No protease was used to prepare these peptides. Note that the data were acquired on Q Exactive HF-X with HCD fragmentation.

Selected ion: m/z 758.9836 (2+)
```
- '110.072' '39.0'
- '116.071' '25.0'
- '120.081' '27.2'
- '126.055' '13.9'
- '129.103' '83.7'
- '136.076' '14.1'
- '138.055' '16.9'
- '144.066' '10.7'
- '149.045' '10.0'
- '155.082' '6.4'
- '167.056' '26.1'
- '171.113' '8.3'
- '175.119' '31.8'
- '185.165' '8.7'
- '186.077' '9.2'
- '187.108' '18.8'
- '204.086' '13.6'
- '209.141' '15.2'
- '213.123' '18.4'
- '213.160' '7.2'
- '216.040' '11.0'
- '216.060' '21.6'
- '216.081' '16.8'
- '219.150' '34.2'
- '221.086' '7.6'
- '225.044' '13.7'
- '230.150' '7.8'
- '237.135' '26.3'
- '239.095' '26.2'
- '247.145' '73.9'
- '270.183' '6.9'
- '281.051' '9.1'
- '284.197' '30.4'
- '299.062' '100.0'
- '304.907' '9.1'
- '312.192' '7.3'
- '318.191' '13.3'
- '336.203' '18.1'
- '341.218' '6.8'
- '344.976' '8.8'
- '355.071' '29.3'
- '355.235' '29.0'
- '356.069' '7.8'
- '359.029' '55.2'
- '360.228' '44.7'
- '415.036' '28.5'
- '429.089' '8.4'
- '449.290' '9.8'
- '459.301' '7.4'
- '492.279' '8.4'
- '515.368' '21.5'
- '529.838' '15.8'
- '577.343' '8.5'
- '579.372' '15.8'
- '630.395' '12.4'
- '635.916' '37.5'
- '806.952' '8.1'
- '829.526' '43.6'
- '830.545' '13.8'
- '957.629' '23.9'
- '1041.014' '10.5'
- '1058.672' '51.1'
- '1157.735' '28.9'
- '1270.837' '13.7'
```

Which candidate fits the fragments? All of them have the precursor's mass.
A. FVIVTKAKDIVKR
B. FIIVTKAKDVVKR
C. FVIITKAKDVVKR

Chosen: A (FVIVTKAKDIVKR).

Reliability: very strong, 99%
Identified fragments: 120.081: imm. F, 175.119: y1, 219.150: a2, 247.145: b2, 360.228: b3, 459.301: b4, 515.368: y4, 529.838: y9++, 579.372: y10++, 630.395: y5, 635.916: y11++, 829.526: y7, 957.629: y8, 1058.672: y9, 1157.735: y10